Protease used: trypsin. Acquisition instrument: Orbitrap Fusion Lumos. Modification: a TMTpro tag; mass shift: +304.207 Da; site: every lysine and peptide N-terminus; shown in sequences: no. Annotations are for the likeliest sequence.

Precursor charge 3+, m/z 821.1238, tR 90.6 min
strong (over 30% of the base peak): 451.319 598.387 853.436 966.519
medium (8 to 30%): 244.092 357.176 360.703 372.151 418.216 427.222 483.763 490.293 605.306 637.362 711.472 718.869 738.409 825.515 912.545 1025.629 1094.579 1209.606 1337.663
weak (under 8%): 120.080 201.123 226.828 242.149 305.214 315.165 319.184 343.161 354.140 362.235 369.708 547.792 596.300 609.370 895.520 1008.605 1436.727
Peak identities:
451.319	y1 +K
598.387	y2 +F
711.472	y3 +L
825.515	y4 +N
912.545	y5 +S
1025.629	y6 +I
362.235	b1 +G
490.293	b2 +Q
637.362	b3 +F
738.409	b4 +T
853.436	b5 +D
966.519	b6 +L
1094.579	b7 +Q
1209.606	b8 +D
1337.663	b9 +Q
1436.727	b10 +V
895.520	y5-NH3
1008.605	y6-NH3
609.370	a3
201.123	internal-IS
242.149	internal-LQ
244.092	internal-QD
315.165	internal-ISN
343.161	internal-DQV
357.176	internal-DLQ
372.151	internal-QDQ
120.080	Imm-F
305.214	intact tag
Best match: GQFTDLQDQVISNLFK
Conf.: 0.99
Modified residues: only the fixed ones
Molecular formula: C99[13C]14H179N23[15N]4O33
Calculated monoisotopic mass: 2460.3510 Da
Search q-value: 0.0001
Neutral mass: 2460.350 Da
Stretches of unproven order: none